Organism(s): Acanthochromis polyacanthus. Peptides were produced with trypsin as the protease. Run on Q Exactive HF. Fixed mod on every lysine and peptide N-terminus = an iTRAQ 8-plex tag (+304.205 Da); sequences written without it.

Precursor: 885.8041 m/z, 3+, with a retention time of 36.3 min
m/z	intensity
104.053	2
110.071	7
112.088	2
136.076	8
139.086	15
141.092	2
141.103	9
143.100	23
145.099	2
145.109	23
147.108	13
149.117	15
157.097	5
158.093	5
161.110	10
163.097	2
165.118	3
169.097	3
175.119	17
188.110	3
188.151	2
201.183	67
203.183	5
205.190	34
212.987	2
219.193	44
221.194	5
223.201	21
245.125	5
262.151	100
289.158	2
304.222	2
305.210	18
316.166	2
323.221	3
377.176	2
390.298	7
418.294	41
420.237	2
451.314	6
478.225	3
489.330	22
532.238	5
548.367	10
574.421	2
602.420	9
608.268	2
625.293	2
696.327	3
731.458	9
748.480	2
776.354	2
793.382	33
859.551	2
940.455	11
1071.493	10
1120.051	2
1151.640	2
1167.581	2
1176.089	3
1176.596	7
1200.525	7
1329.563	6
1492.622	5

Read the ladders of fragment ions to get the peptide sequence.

With m/z 885.8041 and charge 3+, the precursor has a neutral mass of 2654.390 Da.

In the y series, reading runs from the C-terminus and begins at water plus a proton (19.018):
y1 175.119: +156.101 = R
y2 262.151: +87.032 = S
y3 377.176: +115.025 = D
y4 478.225: +101.049 = T
y5 625.293: +147.068 = F
y6 696.327: +71.034 = A
y7 793.382: +97.055 = P
y8 940.455: +147.073 = F
y9 1071.493: +131.038 = M
y10 1200.525: +129.032 = E
y11 1329.563: +129.038 = E
y12 1492.622: +163.059 = Y
From: last y ion; to: whole peptide (MH+); difference: 1162.78 = a gap (residues unknown)

b series (read from the N-terminus; start 1.007, a proton):
b1 418.294: +417.287 = L/I with the terminal +304.21
b2 489.330: +71.036 = A
b3 602.420: +113.090 = L/I
b4 731.458: +129.038 = E

Across the two ladders, b 731.458 to the complement of y 1492.622: 432.33 = K(+304.21)

Sequence matched: LAIEKYEEMFPAFTDSR (theoretical mass 2654.388 Da). Caveat: nothing in these steps tells L from I.

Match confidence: confident, 99%
Ion assignments:
| m/z | ion |
|---|---|
| 104.053 | Imm-M |
| 112.088 | Imm-R-NH3 |
| 136.076 | Imm-Y |
| 141.103 | internal-PA-CO |
| 158.093 | y1-NH3 |
| 169.097 | internal-PA |
| 175.119 | y1 |
| 245.125 | y2-NH3 |
| 262.151 | y2 |
| 305.210 | intact tag |
| 316.166 | internal-FPA |
| 377.176 | y3 |
| 390.298 | a1 |
| 418.294 | b1 |
| 478.225 | y4 |
| 489.330 | b2 |
| 532.238 | internal-PAFTD |
| 574.421 | a3 |
| 602.420 | b3 |
| 608.268 | y5-NH3 |
| 625.293 | y5 |
| 696.327 | y6 |
| 731.458 | b4 |
| 776.354 | y7-NH3 |
| 793.382 | y7 |
| 940.455 | y8 |
| 1071.493 | y9 |
| 1200.525 | y10 |
| 1329.563 | y11 |
| 1492.622 | y12 |